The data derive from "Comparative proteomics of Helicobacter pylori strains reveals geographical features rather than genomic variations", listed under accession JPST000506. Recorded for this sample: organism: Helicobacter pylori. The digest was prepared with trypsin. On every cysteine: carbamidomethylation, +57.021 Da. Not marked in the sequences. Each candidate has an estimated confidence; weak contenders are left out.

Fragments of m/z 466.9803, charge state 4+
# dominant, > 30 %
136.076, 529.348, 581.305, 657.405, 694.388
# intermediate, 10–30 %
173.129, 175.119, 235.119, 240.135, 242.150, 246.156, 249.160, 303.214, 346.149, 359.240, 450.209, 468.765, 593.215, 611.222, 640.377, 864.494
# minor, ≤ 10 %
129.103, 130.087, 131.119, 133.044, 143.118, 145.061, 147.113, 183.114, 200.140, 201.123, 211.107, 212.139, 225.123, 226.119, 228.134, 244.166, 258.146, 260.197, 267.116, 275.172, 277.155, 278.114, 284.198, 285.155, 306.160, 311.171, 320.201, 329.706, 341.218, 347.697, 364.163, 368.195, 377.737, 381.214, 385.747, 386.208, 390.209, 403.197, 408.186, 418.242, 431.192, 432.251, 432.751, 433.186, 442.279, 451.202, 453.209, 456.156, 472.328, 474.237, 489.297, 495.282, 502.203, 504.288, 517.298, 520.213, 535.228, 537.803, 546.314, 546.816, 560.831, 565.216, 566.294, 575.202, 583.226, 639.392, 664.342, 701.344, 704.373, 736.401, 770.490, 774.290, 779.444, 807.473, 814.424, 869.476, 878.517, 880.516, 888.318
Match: HPESCYNLGIIYDRK
Assignment confidence: very strong
Mods: only the fixed ones
Elemental formula: C82H125N23O25S
Calculated mass: 1863.8938 Da
Mass error: -0.9 ppm
Explained intensity: 36%
Cleavages seen: 12 of 14
From protein: Putative beta-lactamase HcpE (hcpE, O25021)
Organism: Helicobacter pylori
Precursor neutral mass: 1863.892 Da
Residues whose order the peaks leave open: H1-P2, S4-C5
Ion assignments: 129.103 -> y1-H2O; 130.087 -> y1-NH3; 133.044 -> imm(C(cam)); 136.076 -> imm(Y); 147.113 -> y1; 235.119 -> b2; 284.198 -> LGI internal; 285.155 -> NLG internal; 303.214 -> y2; 346.149 -> b3-H2O; 347.697 -> y5^2+; 364.163 -> b3; 418.242 -> y3; 432.751 -> y7^2+; 433.186 -> b4-H2O; 489.297 -> y8^2+; 537.803 -> y9-NH3^2+; 546.314 -> y9^2+; 581.305 -> y4; 583.226 -> a5; 593.215 -> b5-H2O; 611.222 -> b5; 694.388 -> y5; 774.290 -> b6; 807.473 -> y6; 864.494 -> y7